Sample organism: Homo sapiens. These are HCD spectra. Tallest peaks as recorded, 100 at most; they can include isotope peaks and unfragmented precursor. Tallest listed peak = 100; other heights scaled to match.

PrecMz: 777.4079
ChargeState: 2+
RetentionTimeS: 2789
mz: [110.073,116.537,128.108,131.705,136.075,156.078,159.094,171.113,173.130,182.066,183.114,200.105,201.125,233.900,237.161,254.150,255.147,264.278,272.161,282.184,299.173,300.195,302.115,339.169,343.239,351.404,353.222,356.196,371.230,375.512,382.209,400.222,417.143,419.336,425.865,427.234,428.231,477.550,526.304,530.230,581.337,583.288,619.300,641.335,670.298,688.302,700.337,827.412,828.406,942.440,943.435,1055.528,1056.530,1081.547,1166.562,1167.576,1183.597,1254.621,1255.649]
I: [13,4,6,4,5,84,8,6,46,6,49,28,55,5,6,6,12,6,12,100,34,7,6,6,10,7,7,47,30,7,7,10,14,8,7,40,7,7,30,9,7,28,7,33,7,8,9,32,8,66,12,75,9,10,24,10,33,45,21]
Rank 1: VTVAQLDWDVATVH
How sure: high
Could also be: nothing close
Formula: C70H108N18O22
Error: +8.2 ppm
Protein: Protein-lysine N-methyltransferase EEF2KMT (EEF2KMT, Q96G04)
Residues the ladder does not order: V1-T2
Fragment ions:
110.073,imm(H)
156.078,y1
159.094,imm(W)
171.113,internal VA
173.130,a2
183.114,b2-H2O
200.105,internal AQ
201.125,b2
255.147,y2
272.161,internal TVA
282.184,b3-H2O
299.173,internal VAQ
300.195,b3
302.115,internal DW
343.239,a4
353.222,b4-H2O
356.196,y3
371.230,b4
400.222,internal TVAQ
417.143,internal DWD
427.234,y4
526.304,y5
530.230,internal LDWD
583.288,y10-H2O++
619.300,y11-NH3++
641.335,y6
827.412,y7
942.440,y8
943.435,y8 M+1
1055.528,y9
1056.530,y9 M+1
1166.562,y10-NH3
1254.621,y11